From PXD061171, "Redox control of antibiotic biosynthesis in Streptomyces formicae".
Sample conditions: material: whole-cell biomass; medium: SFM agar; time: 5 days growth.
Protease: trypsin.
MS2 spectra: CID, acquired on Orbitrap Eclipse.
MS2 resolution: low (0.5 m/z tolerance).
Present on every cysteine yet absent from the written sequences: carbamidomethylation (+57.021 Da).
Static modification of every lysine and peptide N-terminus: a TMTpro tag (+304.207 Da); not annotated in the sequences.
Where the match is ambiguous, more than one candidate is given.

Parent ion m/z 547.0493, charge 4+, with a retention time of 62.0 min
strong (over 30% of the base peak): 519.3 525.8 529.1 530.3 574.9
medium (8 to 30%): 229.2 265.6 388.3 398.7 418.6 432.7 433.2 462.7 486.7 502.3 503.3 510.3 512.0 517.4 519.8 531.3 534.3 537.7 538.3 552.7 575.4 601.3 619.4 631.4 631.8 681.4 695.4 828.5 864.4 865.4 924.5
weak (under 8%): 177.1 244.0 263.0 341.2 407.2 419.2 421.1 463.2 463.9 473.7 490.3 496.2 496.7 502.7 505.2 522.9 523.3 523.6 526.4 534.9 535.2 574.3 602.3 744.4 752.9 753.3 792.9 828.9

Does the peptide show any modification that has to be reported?
Negative.

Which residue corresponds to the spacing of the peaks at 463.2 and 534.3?
Gap: 71.1 | Match: alanine (A) | Residue mass: 71.0

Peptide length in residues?
It contains 14 residues.

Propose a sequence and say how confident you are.
ASAFDQIDKAPEER
Estimated probability: 0.99

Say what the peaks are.
| m/z | ion |
|---|---|
| 433.2 | y3 |
| 463.2 | b2 |
| 502.3 | y10(3+) |
| 510.3 | b7-H2O(2+) |
| 517.4 | y6(2+) |
| 519.3 | b7(2+) |
| 530.3 | y4 |
| 531.3 | y4 13C |
| 534.3 | b3 |
| 574.9 | y7(2+) |
| 601.3 | y5 |
| 602.3 | y5 13C |
| 631.4 | y8(2+) |
| 681.4 | b4 |
| 695.4 | y9(2+) |
| 752.9 | y10(2+) |
| 792.9 | b9(2+) |
| 828.5 | b10(2+) |
| 924.5 | b6 |

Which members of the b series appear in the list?
b2, b3, b4, b6, b7, b9 and b10.

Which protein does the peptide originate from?
Elongation factor Tu (tuf, A0A291QDM5), residues 46 to 59.

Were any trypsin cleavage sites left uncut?
Count: 1. Location: after K9.

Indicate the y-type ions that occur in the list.
y3, y4, y5, y6, y7, y8, y9 and y10.